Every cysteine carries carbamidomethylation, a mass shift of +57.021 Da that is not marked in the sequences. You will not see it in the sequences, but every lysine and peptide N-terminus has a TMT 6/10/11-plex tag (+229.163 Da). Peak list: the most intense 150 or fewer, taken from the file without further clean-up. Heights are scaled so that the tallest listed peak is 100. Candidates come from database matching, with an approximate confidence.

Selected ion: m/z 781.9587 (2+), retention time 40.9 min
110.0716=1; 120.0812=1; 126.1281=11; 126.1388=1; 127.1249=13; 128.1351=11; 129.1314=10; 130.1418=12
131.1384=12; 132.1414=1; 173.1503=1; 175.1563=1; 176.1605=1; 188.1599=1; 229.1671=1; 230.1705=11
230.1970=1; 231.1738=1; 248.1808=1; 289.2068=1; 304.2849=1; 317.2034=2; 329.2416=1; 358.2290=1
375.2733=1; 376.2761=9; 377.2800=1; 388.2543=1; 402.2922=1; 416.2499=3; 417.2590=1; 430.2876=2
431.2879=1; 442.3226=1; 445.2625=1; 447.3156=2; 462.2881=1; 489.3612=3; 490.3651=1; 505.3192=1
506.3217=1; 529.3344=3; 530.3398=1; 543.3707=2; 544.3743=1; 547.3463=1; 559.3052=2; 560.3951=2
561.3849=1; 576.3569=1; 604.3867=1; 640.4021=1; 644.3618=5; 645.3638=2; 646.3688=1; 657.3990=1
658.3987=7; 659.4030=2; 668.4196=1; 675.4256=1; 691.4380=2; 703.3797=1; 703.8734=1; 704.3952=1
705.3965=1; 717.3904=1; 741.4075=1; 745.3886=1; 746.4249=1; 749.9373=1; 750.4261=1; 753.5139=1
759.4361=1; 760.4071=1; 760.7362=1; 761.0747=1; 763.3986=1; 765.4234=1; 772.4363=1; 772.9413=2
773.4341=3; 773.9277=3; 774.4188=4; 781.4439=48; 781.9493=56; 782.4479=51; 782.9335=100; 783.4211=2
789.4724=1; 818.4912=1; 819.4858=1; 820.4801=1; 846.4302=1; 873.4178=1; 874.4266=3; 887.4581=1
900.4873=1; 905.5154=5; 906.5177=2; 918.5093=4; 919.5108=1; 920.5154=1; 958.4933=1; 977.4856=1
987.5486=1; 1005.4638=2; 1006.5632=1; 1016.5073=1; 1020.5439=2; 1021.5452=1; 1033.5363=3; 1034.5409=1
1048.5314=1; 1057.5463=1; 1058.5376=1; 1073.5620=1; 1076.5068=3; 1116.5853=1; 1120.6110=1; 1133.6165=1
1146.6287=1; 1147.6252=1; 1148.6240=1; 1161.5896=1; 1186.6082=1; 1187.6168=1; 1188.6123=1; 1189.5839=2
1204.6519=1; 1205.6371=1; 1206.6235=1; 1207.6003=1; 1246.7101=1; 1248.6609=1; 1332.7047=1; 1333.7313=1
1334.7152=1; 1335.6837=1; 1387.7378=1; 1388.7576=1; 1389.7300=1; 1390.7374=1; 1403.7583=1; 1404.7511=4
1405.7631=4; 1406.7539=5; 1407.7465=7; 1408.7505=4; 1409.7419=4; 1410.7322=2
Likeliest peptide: SLLN(+0.98)SLEEAK
Confidence: 0.99
Matched intensity: 24%
Cleavages seen: 9 of 9
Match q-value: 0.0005
Protein: Clusterin (Clu, P05371)
Taxon: Rattus norvegicus
Neutral mass: 1561.903 Da
Residues the ladder does not order: none
Peaks accounted for: 126.1281 [reporter]; 127.1249 [reporter]; 128.1351 [reporter]; 129.1314 [reporter]; 130.1418 [reporter]; 131.1384 [reporter]; 132.1414 [reporter 13C]; 230.1705 [whole tag]; 231.1738 [whole tag 13C]; 289.2068 [a1]; 317.2034 [b1]; 376.2761 [y1]; 377.2800 [y1 13C]; 402.2922 [a2]; 430.2876 [b2]; 431.2879 [b2 13C]; 447.3156 [y2]; 543.3707 [b3]; 544.3743 [b3 13C]; 576.3569 [y3]; 658.3987 [b4]; 659.4030 [b4 13C]; 705.3965 [y4]; 773.4341 [precursor-NH3^2+]; 818.4912 [y5]; 905.5154 [y6]; 906.5177 [y6 13C]; 987.5486 [b7]; 1020.5439 [y7]; 1021.5452 [y7 13C]; 1133.6165 [y8]; 1246.7101 [y9]

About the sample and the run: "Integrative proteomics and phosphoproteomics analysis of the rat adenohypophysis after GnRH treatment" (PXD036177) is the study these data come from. Sample organism: Rattus norvegicus. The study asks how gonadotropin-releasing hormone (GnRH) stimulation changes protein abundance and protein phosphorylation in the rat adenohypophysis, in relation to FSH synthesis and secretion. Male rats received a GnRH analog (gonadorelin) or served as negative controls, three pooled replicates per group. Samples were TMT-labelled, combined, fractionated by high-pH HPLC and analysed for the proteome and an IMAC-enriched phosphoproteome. Conditions of this sample: material: adenohypophysis; multiplexed conditions: negative control and GnRH (gonadorelin) treated. Proteins were subjected to digestion with trypsin. MS instrument: Q Exactive HF | fragmentation: HCD.